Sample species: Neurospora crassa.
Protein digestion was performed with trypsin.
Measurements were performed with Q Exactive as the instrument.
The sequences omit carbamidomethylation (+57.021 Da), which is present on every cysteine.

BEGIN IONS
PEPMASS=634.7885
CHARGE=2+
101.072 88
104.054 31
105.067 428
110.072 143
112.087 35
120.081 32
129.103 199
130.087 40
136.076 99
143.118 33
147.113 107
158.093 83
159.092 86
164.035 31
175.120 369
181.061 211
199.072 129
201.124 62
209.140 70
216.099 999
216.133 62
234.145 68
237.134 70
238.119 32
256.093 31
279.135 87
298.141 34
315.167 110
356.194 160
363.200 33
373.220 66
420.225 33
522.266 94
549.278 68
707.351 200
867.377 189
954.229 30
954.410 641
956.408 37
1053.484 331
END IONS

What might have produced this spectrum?
SQVSCASWSTR
Assignment confidence: firm
Alternative assignments: nothing close

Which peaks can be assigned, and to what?
216.10 (b2), 954.41 (y8), 175.12 (y1), 1053.48 (y9), 707.35 (y6), 867.38 (y7), 199.07 (b2-NH3), 315.17 (b3), 101.07 (Q immonium), 159.09 (W immonium), 158.09 (y1-NH3), 549.28 (y4), 112.09 (R-NH3 immonium), 298.14 (b3-NH3), 363.20 (y3)

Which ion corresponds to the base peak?
mz=216.099; ion=b2; description=the first 2 residues (SQ), charge 1+

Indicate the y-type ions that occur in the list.
y1, y3, y4, y6, y7, y8 and y9.